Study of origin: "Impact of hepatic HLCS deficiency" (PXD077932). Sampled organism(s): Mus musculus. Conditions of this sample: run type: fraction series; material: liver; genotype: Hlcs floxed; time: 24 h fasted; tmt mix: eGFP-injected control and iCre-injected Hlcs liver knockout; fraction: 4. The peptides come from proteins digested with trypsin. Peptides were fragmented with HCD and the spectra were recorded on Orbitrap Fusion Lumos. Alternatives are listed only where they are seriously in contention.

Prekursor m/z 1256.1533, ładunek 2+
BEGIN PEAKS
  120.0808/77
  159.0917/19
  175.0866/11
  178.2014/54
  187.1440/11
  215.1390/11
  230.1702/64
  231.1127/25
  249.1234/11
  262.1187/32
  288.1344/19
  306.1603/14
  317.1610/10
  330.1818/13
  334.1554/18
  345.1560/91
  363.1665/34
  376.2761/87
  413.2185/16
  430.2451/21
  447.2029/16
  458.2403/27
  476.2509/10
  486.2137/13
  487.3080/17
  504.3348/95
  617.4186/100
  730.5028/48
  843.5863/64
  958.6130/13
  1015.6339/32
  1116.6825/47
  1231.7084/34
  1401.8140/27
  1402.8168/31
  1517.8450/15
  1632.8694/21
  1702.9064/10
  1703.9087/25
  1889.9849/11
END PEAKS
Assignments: 120.0808 [immonium F]; 159.0917 [immonium W]; 187.1440 [internal-TI-CO]; 215.1390 [internal-TI]; 230.1702 [whole tag]; 231.1127 [internal-FT-H2O]; 249.1234 [internal-FT]; 262.1187 [b3]; 306.1603 [internal-FW-CO]; 334.1554 [internal-FW]; 345.1560 [b4-H2O]; 363.1665 [b4]; 376.2761 [y1]; 458.2403 [b5-H2O]; 476.2509 [b5]; 487.3080 [y2-NH3]; 504.3348 [y2]; 617.4186 [y3]; 730.5028 [y4]; 843.5863 [y5]; 958.6130 [y6]; 1015.6339 [y7]; 1116.6825 [y8]; 1231.7084 [y9]; 1401.8140 [y11]; 1402.8168 [y11 13C]; 1702.9064 [y14]
ID: GGFTIFWADDGLDTGDLLLQK[+229.1629], probability 99%
Mods: a TMT 6/10/11-plex tag on K21 | Elemental formula: C113[13C]4H176N25[15N]O35 | Error: +1.0 ppm | Share of listed intensity explained: 81% | Bonds covered: 14 of 20 | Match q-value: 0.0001 | Protein match: Cytosolic 10-formyltetrahydrofolate dehydrogenase (Aldh1l1, Q8R0Y6) | Location: 130-150 | Protein's organism: Mus musculus